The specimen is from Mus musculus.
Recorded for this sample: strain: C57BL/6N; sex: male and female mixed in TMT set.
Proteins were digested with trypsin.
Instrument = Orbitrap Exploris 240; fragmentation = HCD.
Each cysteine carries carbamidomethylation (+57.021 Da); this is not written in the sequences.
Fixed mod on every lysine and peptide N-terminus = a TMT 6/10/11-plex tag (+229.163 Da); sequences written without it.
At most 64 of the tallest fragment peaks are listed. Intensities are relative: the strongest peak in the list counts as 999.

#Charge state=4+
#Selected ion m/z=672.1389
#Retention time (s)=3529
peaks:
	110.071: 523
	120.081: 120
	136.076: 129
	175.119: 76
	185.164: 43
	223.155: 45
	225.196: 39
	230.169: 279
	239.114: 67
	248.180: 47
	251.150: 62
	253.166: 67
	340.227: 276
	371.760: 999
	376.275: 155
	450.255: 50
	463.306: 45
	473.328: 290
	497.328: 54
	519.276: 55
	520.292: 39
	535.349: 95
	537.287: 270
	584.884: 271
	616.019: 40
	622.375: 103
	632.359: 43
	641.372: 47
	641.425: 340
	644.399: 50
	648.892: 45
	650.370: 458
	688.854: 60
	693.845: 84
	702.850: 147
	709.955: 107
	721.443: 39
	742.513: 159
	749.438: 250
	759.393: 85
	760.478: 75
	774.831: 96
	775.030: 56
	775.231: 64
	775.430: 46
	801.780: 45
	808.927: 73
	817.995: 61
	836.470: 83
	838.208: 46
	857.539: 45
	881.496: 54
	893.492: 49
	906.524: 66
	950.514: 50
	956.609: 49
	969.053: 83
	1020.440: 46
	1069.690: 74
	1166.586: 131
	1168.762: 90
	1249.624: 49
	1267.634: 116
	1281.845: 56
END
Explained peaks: 110.07: H immonium; 136.08: Y immonium; 223.16: int HL-CO; 230.17: whole tag; 239.11: int TH; 251.15: int HL; 371.76: y4 2+; 376.28: y1; 450.26: b2; 473.33: y2; 519.28: b3-H2O; 535.35: y7 2+; 537.29: b3; 584.88: y8 2+; 622.38: a4; 632.36: b4-H2O; 641.43: y9 2+; 650.37: b4; 693.85: b12-H2O 2+; 702.85: b12 2+; 709.96: y10 2+; 721.44: a5; 742.51: y4; 749.44: b5; 759.39: b13 2+; 760.48: y11 2+; 808.93: b14 2+; 818.00: y12 2+; 836.47: b6; 857.54: y5; 893.49: b7; 950.51: b8; 956.61: y6; 969.05: y16 2+; 1069.69: y7; 1166.59: b10; 1168.76: y8; 1249.62: b11-H2O; 1267.63: b11; 1281.85: y9
ID: GYSLVSGGTDTHLVLVDLRPK
Conf.: confident
Modified residues: only the fixed ones; Elemental formula: C115[13C]8H203N29[15N]2O35; Error: -0.1 ppm; Source protein: Serine hydroxymethyltransferase, mitochondrial (Shmt2, Q9CZN7); Organism: Mus musculus; Observed mass: 2684.526 Da; Stretches of unproven order: G1-Y2, L18-R19